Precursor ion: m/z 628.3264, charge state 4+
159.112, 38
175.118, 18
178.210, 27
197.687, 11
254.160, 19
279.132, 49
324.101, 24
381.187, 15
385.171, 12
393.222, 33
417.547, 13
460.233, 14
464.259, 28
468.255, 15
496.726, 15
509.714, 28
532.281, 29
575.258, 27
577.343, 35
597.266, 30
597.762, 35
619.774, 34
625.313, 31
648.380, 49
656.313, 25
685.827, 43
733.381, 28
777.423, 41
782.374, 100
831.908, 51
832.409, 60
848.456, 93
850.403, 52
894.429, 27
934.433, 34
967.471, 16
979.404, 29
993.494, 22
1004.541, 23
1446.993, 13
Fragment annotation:
175.118: y1 +R
393.222: y3 +FA
464.259: y4 +A
577.343: y5 +I
648.380: y6 +A
848.456: y8 +AE
1004.541: y10 +GV
254.160: b2 +RP
468.255: b10(2+)
532.281: b11(2+) +Q
625.313: b13(2+) +AD
782.374: b16(2+) +QEG
831.908: b17(2+) +V
967.471: b20(2+) +AEA
832.409: b17(2+) isotope
Putative IDs: {"RPKGPPSGSAQADQEGVAEAIAFAR": "99%"}
PTMs: none
Formula: C107H172N34O36
Calculated mass: 2509.2673 Da
Mass error: +3.6 ppm
Backbone bonds with an ion: 12 of 24
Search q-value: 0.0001
Protein: KANL3/Tex30 alpha/beta hydrolase-like domain-containing protein (MSMEI_0805, I7F6R1)
Residues: 70-94
Taxon: Mycolicibacterium smegmatis
Observed mass: 2509.276 Da
Residues whose order the peaks leave open: R1-P2, K3-A10, A12-D13, Q14-E15, A18-E19, F23-A24

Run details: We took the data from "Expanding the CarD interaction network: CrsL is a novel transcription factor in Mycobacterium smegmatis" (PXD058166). Sampled organism(s): Mycolicibacterium smegmatis. Experimental condition: material: cells; genotype: ApeB-FLAG; treatment: anhydrotetracycline induction; dose: 10 ng/mL anhydrotetracycline; time: stationary phase (24 h); medium: Middlebrook 7H9 with 0.2% glycerol and 0.05% Tween 80; extract: anti-FLAG immunoprecipitation eluate. Proteolysis: trypsin. Fragmentation: HCD; instrument: Orbitrap Fusion Lumos.